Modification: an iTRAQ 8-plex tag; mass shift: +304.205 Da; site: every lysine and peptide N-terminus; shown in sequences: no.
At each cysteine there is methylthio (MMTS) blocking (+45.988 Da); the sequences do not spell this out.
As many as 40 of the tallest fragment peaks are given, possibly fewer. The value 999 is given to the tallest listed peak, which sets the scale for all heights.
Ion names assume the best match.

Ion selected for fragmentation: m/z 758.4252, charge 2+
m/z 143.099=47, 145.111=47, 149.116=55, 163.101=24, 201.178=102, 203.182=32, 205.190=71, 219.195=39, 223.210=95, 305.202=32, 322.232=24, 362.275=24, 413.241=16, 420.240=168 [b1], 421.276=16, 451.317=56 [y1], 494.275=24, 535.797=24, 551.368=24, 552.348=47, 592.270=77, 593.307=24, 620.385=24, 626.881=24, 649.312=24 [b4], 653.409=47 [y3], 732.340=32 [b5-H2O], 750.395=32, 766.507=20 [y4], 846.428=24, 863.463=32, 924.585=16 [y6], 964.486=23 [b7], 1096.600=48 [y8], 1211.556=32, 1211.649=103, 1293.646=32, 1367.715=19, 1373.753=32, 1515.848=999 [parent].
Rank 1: DGDGTITTK, 0.99
Modifications: only the fixed ones | Calculated mass: 1514.8402 Da | Precursor mass error: -2.8 ppm | Explained intensity: 55% | From protein: Calmodulin-1 (CALM1, P0DP23) | Location: 23-31 | Species: Homo sapiens | Neutral mass: 1514.836 Da | Order not shown by the fragments: G2-D3

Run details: Sample: Homo sapiens. Conditions of this sample: strain: Calu-3; material: cells. Protease for the digest: trypsin. The spectra were recorded on TripleTOF 5600.